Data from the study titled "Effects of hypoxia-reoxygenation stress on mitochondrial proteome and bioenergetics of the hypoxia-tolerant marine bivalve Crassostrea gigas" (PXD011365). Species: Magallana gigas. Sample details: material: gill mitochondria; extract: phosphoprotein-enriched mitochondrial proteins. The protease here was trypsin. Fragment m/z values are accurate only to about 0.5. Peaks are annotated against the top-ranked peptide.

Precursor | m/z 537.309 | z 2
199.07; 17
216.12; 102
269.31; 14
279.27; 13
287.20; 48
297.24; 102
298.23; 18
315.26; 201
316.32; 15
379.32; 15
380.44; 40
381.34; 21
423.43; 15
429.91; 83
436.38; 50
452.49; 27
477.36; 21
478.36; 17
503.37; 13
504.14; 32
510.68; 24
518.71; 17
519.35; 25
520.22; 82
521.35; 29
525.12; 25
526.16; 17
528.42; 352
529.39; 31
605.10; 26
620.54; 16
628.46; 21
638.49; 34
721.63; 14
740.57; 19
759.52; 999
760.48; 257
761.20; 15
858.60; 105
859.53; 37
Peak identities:
ion	m/z
y7	759.52
prec-H2O²⁺	528.42
y7+i	760.48
b3	315.26
y8	858.60
b2	216.12
b3-H2O	297.24
y8²⁺	429.91
y4	436.38
a3	287.20
y7²⁺	380.44
y8+i	859.53
b6	638.49
y3	379.32
Match: NTVPLLGFGR - almost certain, 99%
Mods: none
Theoretical neutral mass: 1072.6029 Da